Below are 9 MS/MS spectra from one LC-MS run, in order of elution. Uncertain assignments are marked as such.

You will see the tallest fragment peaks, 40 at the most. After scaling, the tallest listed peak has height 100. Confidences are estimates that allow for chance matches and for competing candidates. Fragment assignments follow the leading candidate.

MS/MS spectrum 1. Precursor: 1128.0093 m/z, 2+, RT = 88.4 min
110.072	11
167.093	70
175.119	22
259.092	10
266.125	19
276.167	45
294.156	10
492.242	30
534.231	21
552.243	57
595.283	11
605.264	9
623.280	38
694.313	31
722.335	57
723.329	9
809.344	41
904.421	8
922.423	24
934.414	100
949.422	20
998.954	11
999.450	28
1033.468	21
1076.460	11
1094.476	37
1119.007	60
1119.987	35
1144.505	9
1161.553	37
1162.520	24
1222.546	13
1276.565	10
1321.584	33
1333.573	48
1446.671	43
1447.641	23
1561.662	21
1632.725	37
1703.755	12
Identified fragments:
y1	175.119
y2	276.167
y4	492.242
y6	722.335
y8	934.414
y9	1033.468
y10	1161.553
y11	1276.565
y12	1333.573
y13	1446.671
y15	1632.725
y16	1703.755
y17^2+	949.422
y18^2+	998.954
b2	259.092
b4	552.243
b5	623.280
b6	694.313
b7	809.344
b8	922.423
b10	1094.476
b11	1222.546
b12	1321.584
y10-NH3	1144.505
b4-H2O	534.231
b5-H2O	605.264
b8-H2O	904.421
b10-H2O	1076.460
a5	595.283
precursor-H2O^2+	1119.007
H(cam)A internal	266.125
VH(cam) internal	294.156
imm H	110.072
Best match: EEVH(cam)AADLGDQVPDTESETR
Assignment confidence: moderate, 75%

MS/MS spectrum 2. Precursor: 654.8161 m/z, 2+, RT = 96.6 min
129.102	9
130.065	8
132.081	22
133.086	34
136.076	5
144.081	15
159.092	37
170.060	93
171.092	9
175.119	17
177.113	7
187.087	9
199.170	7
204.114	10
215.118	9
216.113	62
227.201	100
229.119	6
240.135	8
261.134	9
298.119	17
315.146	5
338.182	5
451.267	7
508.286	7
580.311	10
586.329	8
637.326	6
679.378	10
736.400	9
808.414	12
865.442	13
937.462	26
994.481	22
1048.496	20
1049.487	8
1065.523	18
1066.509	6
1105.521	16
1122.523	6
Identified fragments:
y1	175.119
y2	338.182
y3	451.267
y4	580.311
y5	679.378
y6	865.442
y7	994.481
b2	315.146
y8-NH3	1105.521
b2-NH3	298.119
imm Y	136.076
imm W	159.092
Best match: WQEE(cam)VELYR
Assignment confidence: low, 45%
Could also be: WQEEVE(cam)LYR (very low, 20%); WQE(cam)EVELYR (very low, 5%)

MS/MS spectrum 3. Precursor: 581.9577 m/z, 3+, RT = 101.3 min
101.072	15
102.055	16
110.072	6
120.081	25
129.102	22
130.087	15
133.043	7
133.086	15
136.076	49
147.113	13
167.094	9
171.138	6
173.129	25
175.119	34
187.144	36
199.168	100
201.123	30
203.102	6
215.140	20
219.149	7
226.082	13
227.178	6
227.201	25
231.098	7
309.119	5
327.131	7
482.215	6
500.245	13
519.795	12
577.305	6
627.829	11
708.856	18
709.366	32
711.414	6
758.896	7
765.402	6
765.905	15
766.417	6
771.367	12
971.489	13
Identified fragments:
y1	147.113
y5	577.305
y6	771.367
y8	971.489
y1-H2O	129.102
y1-NH3	130.087
y2-NH3	201.123
b2-H2O	226.082
b3-H2O	327.131
a1	102.055
imm H	110.072
imm F	120.081
Best match: ENTEVTVTVH(cam)DFPAK
Assignment confidence: low, 40%

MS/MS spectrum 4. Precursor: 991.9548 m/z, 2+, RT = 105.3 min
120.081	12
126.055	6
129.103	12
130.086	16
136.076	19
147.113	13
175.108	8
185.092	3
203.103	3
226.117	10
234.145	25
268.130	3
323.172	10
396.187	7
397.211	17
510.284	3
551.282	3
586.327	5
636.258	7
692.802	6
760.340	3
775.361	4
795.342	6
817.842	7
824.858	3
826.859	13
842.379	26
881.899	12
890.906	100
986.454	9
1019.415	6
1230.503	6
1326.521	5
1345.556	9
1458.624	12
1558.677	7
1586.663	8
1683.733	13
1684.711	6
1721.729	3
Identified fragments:
y1	147.113
y2	234.145
y11	1345.556
y14^2+	842.379
y15^2+	890.906
b2	203.103
b4	397.211
b7	775.361
y1-H2O	129.103
y1-NH3	130.086
y15-H2O^2+	881.899
b2-H2O	185.092
a2	175.108
PQ internal	226.117
PPQ internal	323.172
imm F	120.081
imm Y	136.076
Best match: TTPPQLDEDGSYFLYSK with a sodium ion in place of a proton (+21.982 Da); the site is not settled
Assignment confidence: high, 90%

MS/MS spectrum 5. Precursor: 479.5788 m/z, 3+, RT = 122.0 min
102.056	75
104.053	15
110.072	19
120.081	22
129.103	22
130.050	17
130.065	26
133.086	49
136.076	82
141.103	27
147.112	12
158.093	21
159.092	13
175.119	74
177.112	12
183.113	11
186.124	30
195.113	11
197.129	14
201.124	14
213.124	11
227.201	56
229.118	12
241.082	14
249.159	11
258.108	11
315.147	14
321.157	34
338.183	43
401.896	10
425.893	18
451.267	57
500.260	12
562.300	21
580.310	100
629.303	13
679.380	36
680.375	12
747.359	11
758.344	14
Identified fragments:
y1	175.119
y2	338.183
y3	451.267
y4	580.310
y5	679.380
b1	186.124
b3	500.260
b4	629.303
b5	758.344
y1-NH3	158.093
y2-NH3	321.157
y4-H2O	562.300
EV-CO internal	201.124
EV internal	229.118
QE internal	258.108
WQ internal	315.147
imm E	102.056
imm Y	136.076
imm W	159.092
Best match: (cam)-KWQEEVELYR
Assignment confidence: moderate, 80%
Could also be: K(cam)WQEEVELYR (very low, 10%)

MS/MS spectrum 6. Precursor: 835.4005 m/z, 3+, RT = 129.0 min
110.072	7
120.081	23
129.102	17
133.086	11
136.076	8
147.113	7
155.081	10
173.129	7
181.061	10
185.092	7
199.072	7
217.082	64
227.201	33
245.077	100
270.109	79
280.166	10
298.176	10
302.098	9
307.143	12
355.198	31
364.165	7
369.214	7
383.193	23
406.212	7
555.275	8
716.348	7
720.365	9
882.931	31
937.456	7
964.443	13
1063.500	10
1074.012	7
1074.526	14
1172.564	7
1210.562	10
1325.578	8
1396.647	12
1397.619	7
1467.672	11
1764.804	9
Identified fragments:
y1	147.113
y2	307.143
y3	406.212
y5	720.365
y7	964.443
y8	1063.500
y9	1210.562
y10	1325.578
y11	1396.647
y12	1467.672
y15^2+	882.931
y19^2+	1074.012
y19^3+	716.348
b2	245.077
y1-H2O	129.102
a2	217.082
PG internal	155.081
PS internal	185.092
PGD internal	270.109
LPS-H2O internal	280.166
LPS internal	298.176
PSLA internal	369.214
LPGD internal	383.193
PSLAAD internal	555.275
imm F	120.081
Best match: DELPGDLPSLAADFVEDKE(cam)VC(cam)K
Assignment confidence: low, 50%
Could also be: DELPGDLPSLAADFVEDK(cam)EVC(cam)K (very low, 20%)

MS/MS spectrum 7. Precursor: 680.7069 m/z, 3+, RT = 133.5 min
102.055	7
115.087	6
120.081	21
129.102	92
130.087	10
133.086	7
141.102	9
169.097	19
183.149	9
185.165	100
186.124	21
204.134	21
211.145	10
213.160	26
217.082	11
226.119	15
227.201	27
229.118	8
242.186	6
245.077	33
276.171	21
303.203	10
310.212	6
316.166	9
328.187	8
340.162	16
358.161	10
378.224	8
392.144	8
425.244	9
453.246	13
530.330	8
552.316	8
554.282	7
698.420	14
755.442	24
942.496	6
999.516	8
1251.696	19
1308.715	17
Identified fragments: nothing assigned
Best match: unknown

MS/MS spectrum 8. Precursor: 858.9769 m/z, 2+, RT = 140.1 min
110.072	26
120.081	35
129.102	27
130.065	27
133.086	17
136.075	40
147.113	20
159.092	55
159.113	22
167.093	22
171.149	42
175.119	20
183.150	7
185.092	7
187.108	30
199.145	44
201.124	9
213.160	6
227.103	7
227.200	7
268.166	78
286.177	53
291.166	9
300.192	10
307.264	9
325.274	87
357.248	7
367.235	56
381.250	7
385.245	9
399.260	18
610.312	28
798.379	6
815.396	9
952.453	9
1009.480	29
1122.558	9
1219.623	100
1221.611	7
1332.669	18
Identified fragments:
y1	147.113
y3	291.166
y7	815.396
y8	952.453
y9	1009.480
y10	1122.558
y11	1219.623
y11^2+	610.312
b2	199.145
b3	286.177
b4	385.245
y1-H2O	129.102
y2-NH3	187.108
y7-NH3	798.379
b3-H2O	268.166
b4-H2O	367.235
a2	171.149
a4	357.248
LS internal	201.124
VL internal	213.160
SVL internal	300.192
LPIG internal	381.250
VSVL internal	399.260
imm H	110.072
imm W	159.092
Best match: VVSVLPIGHQD(-h2o)WLSGK
Assignment confidence: high, 85%

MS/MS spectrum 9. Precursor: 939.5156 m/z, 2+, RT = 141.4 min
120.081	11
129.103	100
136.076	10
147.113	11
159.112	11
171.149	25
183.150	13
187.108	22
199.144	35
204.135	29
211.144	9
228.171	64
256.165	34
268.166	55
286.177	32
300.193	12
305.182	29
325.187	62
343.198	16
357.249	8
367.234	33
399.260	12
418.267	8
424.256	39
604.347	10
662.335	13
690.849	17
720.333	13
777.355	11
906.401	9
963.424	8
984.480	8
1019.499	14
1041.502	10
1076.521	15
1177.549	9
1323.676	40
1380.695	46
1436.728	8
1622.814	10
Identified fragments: nothing assigned
Best match: no peptide assigned

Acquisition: Source species: Canis lupus familiaris. Pooled serum digested with trypsin, optionally ProteoMiner-enriched or SCX-fractionated (100, 200, 400 mM NH4HCO3); iRT peptides added; nanoLC 120 min gradient, Q Exactive Plus DDA Top10. Experimental condition: material: serum; extract: SCX elution 100 mM NH4HCO3. For digestion, trypsin was used.